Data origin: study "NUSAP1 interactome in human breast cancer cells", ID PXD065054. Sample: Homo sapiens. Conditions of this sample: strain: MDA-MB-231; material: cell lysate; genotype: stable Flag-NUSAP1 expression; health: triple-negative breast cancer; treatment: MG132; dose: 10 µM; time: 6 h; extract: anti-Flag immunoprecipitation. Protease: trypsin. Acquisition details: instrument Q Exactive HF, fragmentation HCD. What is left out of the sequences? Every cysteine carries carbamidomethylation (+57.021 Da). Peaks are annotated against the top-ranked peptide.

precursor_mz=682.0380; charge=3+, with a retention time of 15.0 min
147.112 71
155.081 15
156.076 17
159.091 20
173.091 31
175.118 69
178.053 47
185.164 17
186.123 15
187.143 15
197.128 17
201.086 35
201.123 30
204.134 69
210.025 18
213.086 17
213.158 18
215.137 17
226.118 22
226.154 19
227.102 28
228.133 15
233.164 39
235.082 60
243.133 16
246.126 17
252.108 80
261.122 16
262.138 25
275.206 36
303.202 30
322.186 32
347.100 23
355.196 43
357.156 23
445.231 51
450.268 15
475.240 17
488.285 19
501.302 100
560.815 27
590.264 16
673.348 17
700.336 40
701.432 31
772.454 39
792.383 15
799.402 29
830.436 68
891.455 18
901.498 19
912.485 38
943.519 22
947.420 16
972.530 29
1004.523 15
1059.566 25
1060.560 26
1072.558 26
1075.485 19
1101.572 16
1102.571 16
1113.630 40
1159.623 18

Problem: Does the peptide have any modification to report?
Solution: No modifications to list.

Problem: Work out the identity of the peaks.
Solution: 147.112 -> y1 +K; 275.206 -> y2 +K; 501.302 -> y4 +PE; 772.454 -> y7 +ASL; 901.498 -> y8 +E; 972.530 -> y9 +A; 1101.572 -> y10 +E; 226.154 -> b2 +KP; 488.285 -> b4 +YV; 830.436 -> b7 +LND; 943.519 -> b8 +L; 1072.558 -> b9 +E; 355.196 -> int PEK; 1102.571 -> y10 M+1

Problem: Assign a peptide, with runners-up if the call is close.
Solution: KPYVLNDLEAEASLPEKK
Match confidence: very strong
Other contenders: n/a

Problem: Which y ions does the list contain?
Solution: y1, y2, y4, y7, y8, y9 and y10.

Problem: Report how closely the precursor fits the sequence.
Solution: Expected m/z 682.0369; deviation +1.6 ppm.

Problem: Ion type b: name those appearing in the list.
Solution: b2, b4, b7, b8 and b9.

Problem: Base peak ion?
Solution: Assignment for m/z 501.302: y4, i.e. the last 4 residues (PEKK), charge 1+.